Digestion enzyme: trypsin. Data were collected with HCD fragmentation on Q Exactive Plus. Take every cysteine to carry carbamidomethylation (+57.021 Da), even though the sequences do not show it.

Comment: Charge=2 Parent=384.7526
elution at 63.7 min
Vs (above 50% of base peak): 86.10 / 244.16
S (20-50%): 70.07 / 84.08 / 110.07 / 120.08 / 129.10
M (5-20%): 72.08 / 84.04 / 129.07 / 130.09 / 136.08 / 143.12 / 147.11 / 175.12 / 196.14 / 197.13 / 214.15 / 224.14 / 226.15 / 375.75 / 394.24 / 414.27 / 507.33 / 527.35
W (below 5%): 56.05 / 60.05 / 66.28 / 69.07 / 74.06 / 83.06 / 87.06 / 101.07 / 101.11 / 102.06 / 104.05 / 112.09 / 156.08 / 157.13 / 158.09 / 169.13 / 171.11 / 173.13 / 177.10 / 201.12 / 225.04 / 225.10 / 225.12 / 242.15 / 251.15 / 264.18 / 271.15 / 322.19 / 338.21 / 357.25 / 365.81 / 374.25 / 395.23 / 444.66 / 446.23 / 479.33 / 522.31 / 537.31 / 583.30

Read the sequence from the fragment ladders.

Precursor at m/z 384.7526 and 2+, hence neutral mass 767.491 Da.

y ions: C-terminus first, starting mass water plus a proton (19.018):
y1 147.11: +128.09 = K
y2 244.16: +97.05 = P
y3 357.25: +113.09 = L/I
y4 414.27: +57.02 = G
y5 527.35: +113.08 = L/I
Last y -> MH+ (whole peptide): 241.15 = a gap that could be L/I + Q

These steps get as far as [241.15 Da]LGLPK, leaving the gaps open. Mass does not tell L from I, so L stands for either.

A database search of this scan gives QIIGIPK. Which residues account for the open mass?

- QI: calculated 241.143, observed 241.15
Calculated mass 767.491 Da; observed 767.491 Da.

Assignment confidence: secure, 98%
Interpreted peaks: y1 = 147.11; y2 = 244.16; y3 = 357.25; y4 = 414.27; y5 = 527.35; y5^2+ = 264.18; b2 = 242.15; y1-H2O = 129.10; y1-NH3 = 130.09; y2-H2O = 226.15; b2-H2O = 224.14; b2-NH3 = 225.12; b3-NH3 = 338.21; b4-H2O = 394.24; b4-NH3 = 395.23; b5-H2O = 507.33; a1 = 101.07; a2 = 214.15; prec-H2O^2+ = 375.75; internal IG-CO = 143.12; internal IG = 171.11; immonium P = 70.07; immonium Q-NH3 = 84.04; immonium K-NH3 = 84.08; immonium L/I = 86.10; immonium K = 101.11